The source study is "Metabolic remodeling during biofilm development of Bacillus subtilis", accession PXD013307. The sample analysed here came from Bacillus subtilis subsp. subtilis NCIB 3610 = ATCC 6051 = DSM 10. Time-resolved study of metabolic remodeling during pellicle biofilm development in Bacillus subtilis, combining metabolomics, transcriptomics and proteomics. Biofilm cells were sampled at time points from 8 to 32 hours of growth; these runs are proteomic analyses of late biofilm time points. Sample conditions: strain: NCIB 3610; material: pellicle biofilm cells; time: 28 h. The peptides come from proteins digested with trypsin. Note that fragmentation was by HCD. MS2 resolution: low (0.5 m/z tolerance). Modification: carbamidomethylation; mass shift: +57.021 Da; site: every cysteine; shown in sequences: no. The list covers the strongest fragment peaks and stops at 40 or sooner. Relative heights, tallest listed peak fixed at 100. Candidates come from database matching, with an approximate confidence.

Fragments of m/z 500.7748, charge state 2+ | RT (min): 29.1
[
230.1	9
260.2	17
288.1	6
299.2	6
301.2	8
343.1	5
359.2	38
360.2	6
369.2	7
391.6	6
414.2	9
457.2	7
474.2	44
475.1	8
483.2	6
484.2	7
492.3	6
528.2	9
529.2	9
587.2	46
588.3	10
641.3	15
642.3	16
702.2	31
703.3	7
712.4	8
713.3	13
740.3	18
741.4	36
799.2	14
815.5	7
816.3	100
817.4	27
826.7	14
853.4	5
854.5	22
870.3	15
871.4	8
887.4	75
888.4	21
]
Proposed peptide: IANDIDAIR
Confidence in the match: 0.99
Modifications: none | Chemical formula: C42H73N13O15 | Monoisotopic mass: 999.5349 Da | Matched intensity: 68% | Bonds covered: 7 of 8 | Protein match: Protein translocase subunit SecA (secA, P28366) | Observed mass: 999.535 Da | Residues whose order the peaks leave open: I8-R9
Explained peaks: 288.1 is y2 +IR, 359.2 is y3 +A, 474.2 is y4 +D, 587.2 is y5 +I, 702.2 is y6 +D, 816.3 is y7 +N, 887.4 is y8 +A, 299.2 is b3 +IAN, 414.2 is b4 +D, 642.3 is b6 +ID, 713.3 is b7 +A, 457.2 is y4-NH3, 870.3 is y8-NH3, 360.2 is y3 iso1, 475.1 is y4 iso1, 588.3 is y5 iso1, 703.3 is y6 iso1, 817.4 is y7 iso1, 871.4 is y8-NH3 iso1, 888.4 is y8 iso1